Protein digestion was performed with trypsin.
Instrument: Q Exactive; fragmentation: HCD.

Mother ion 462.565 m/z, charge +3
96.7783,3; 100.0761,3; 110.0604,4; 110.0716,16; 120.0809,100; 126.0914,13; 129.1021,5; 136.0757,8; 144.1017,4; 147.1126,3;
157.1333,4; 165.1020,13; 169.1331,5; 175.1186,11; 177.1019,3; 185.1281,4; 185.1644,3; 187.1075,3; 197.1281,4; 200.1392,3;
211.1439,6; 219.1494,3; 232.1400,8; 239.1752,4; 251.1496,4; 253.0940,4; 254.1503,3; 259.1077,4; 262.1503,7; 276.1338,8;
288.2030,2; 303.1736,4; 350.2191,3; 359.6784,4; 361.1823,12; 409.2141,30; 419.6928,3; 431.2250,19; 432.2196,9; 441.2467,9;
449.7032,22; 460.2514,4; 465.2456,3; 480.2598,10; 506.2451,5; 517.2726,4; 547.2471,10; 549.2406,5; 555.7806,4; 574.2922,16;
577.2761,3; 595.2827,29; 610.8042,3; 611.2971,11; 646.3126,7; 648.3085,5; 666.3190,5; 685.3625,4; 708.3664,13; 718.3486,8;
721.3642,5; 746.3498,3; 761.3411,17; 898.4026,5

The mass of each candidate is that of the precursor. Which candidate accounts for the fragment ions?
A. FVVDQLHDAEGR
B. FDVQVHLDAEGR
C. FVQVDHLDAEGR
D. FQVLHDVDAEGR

D, namely FQVLHDVDAEGR.

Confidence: secure
Marked peaks: 110.0716 = imm H, 120.0809 = imm F, 175.1186 = y1+, 232.1400 = y2+, 251.1496 = internal LH, 253.0940 = internal HD, 259.1077 = b2-NH3+, 276.1338 = b2+, 350.2191 = internal VLH, 361.1823 = y3+, 432.2196 = y4+, 449.7032 = y8++, 465.2456 = internal VLHD, 506.2451 = y9++, 547.2471 = y5+, 555.7806 = y10++, 610.8042 = y11-H2O++, 611.2971 = y11-NH3++, 646.3126 = y6+, 761.3411 = y7+, 898.4026 = y8+